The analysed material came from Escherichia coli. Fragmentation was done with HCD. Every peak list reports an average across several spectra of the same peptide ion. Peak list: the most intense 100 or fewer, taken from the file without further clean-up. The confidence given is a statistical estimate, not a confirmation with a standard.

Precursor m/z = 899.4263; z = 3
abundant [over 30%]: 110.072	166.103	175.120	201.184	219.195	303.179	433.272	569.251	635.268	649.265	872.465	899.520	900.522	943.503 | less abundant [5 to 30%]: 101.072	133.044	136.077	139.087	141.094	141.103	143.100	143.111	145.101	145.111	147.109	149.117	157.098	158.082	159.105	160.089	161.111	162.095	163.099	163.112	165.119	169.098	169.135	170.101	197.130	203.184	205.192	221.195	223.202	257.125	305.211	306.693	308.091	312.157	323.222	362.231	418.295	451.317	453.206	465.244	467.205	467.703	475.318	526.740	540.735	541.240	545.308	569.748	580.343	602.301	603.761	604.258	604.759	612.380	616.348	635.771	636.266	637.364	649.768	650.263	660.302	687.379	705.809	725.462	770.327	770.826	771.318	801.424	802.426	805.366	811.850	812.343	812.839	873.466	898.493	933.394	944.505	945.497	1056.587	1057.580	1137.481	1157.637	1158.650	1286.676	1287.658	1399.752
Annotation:
101.072  imm(Q)
110.072  imm(H)
133.044  imm(C(cam))
175.120  y1
257.125  int AAN
303.179  y2
305.211  cleaved tag
465.244  b1
467.205  b5²⁺
467.703  b5²⁺ iso1
540.735  b6²⁺
541.240  b6²⁺ iso1
545.308  y4
569.251  b7²⁺
569.748  b7²⁺ iso1
602.301  b2
616.348  y5
649.265  b8²⁺
649.768  b8²⁺ iso1
650.263  b8²⁺ iso2
687.379  y6
705.809  b9²⁺
770.327  b10²⁺
770.826  b10²⁺ iso1
771.318  b10²⁺ iso2
801.424  y7
802.426  y7 iso1
811.850  b11-H2O²⁺
812.343  b11-H2O²⁺ iso1
812.839  b11-H2O²⁺ iso2
872.465  y8
873.466  y8 iso1
933.394  b5
943.503  y9
944.505  y9 iso1
945.497  y9 iso2
1056.587  y10
1057.580  y10 iso1
1137.481  b7
1157.637  y11
1158.650  y11 iso1
1286.676  y12
1287.658  y12 iso1
1399.752  y13
Peptide matches:
#1 (itraq8)-C(cam)HC(cam)GNFGC(cam)LETIAANAAIEQR (prob. 99%)
Elemental formula: C104[13C]7H178N35[15N]O36S3
Monoisotopic mass: 2695.2572 Da
Matched intensity: 45%
Backbone bonds with an ion: 17 of 20
Taxon: Escherichia coli